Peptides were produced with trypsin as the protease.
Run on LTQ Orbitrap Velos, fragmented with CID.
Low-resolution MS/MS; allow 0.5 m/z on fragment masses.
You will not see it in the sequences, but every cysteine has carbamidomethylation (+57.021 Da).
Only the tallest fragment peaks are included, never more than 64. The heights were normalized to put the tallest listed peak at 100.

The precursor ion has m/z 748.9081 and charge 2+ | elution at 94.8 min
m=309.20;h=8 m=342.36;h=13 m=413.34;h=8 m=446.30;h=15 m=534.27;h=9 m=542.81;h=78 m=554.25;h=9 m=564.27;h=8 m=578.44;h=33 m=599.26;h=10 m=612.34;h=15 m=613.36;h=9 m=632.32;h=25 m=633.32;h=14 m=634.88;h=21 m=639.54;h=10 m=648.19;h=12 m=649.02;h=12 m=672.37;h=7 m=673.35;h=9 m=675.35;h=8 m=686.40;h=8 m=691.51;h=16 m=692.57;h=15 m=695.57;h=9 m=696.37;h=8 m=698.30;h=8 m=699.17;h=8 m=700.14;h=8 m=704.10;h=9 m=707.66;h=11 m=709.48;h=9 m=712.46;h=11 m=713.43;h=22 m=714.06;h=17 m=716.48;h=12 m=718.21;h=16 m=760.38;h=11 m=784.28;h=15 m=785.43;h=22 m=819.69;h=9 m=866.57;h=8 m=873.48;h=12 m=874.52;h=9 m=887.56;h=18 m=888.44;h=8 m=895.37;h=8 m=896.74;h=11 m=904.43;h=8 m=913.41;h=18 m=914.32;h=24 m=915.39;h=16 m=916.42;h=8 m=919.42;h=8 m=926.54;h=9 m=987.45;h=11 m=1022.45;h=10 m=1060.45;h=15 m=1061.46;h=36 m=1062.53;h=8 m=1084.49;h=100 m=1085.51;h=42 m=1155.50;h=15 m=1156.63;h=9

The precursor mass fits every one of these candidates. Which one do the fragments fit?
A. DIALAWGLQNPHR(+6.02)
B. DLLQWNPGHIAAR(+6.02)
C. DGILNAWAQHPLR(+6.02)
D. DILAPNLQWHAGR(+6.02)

It's D: DILAPNLQWHAGR(+6.02). Series b and y, matched ions: 6 for A, 6 for B, 3 for C and 14 for D.

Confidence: 99%
Peak labels: {"309.20": "y(3)", "342.36": "b(3)", "413.34": "b(4)", "446.30": "y(4)", "542.81": "y(9)++", "578.44": "y(10)++", "632.32": "y(5)", "634.88": "y(11)++", "691.51": "y(12)++", "760.38": "y(6)", "873.48": "y(7)", "987.45": "y(8)", "1084.49": "y(9)", "1085.51": "y(9) isotope", "1155.50": "y(10)", "1156.63": "y(10) isotope"}